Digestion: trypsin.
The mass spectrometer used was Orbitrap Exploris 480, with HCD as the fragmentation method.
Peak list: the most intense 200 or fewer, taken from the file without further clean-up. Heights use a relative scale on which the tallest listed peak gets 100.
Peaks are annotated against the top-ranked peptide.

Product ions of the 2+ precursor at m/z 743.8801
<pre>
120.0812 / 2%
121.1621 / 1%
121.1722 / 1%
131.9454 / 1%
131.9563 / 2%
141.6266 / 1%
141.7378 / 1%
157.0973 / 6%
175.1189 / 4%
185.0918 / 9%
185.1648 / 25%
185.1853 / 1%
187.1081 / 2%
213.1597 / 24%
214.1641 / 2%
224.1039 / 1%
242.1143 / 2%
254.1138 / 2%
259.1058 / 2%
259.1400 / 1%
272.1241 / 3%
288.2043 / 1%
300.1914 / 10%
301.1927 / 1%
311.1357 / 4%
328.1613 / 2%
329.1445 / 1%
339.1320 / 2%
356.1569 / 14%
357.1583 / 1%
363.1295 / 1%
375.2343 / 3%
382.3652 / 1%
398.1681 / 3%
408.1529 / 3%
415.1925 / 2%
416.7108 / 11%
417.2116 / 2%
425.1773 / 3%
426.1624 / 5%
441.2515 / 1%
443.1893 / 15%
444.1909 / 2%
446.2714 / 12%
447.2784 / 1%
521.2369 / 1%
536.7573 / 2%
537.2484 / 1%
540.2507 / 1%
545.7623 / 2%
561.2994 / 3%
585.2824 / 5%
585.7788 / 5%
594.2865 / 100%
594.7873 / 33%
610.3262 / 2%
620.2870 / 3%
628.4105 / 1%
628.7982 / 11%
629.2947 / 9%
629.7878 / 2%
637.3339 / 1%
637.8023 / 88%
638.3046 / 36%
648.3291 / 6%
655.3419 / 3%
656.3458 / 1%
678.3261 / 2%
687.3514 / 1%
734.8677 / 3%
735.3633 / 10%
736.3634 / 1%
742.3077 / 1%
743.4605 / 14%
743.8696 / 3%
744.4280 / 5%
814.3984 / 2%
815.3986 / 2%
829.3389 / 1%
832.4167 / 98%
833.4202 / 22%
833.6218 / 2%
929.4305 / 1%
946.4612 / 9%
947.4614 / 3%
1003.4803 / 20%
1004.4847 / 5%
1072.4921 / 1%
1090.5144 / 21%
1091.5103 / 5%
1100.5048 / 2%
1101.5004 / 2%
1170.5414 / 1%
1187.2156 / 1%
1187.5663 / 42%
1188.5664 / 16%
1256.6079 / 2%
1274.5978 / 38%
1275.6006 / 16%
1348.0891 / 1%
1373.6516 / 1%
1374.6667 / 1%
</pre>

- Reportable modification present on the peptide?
  No, none to report.

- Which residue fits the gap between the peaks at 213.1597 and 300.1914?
  The separation is 87.0317, consistent with serine (S) at residue mass 87.0320.

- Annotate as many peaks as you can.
  y1 +R = 175.1189 | y2 +I = 288.2043 | y3 +S = 375.2343 | y4 +A = 446.2714 | y5 +D = 561.2994 | y6 +S = 648.3291 | y7 +S = 735.3633 | y8 +P = 832.4167 | y8(2+) = 416.7108 | y9 +N = 946.4612 | y10 +G = 1003.4803 | y11 +S = 1090.5144 | y11(2+) = 545.7623 | y12 +P = 1187.5663 | y12(2+) = 594.2865 | y13 +S = 1274.5978 | y13(2+) = 637.8023 | b2 +IV = 213.1597 | b3 +S = 300.1914 | b7 = 655.3419 | y8-H2O = 814.3984 | y9-NH3 = 929.4305 | y11-H2O = 1072.4921 | y11-H2O(2+) = 536.7573 | y11-NH3(2+) = 537.2484 | y12-NH3 = 1170.5414 | y12-H2O(2+) = 585.2824 | y13-H2O(2+) = 628.7982 | y14-H2O(2+) = 678.3261 | b7-H2O = 637.3339 | a2 = 185.1648 | precursor-H2O(2+) = 734.8677 | SP-CO internal = 157.0973 | SP internal = 185.0918 | VS internal = 187.1081 | PSG-H2O internal = 224.1039 | PSG internal = 242.1143 | SPS-H2O internal = 254.1138 | SGN internal = 259.1058 | SPS internal = 272.1241 | SPSG internal = 329.1445 | PSGN internal = 356.1569 | b2 13C = 214.1641 | b3 13C = 301.1927 | PSGN internal 13C = 357.1583 | y8(2+) 13C = 417.2116 | y4 13C = 447.2784 | y12-H2O(2+) 13C = 585.7788 | y12(2+) 13C = 594.7873 | y13-H2O(2+) 13C = 629.2947 | y13(2+) 13C = 638.3046 | b7 13C = 656.3458 | y7 13C = 736.3634 | y8-H2O 13C = 815.3986 | y8 13C = 833.4202 | y9 13C = 947.4614 | y10 13C = 1004.4847 | y11 13C = 1091.5103 | y12 13C = 1188.5664 | y13 13C = 1275.6006

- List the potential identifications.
  IVSPSGNPSSDASIR
Assignment confidence: 99%

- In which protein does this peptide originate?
  TonB-dependent receptor plug (Celly_2141, F0REY7, Cellulophaga lytica), residues 152 to 166.

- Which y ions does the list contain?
  y1, y2, y3, y4, y5, y6, y7, y8, y9, y10, y11, y12 and y13.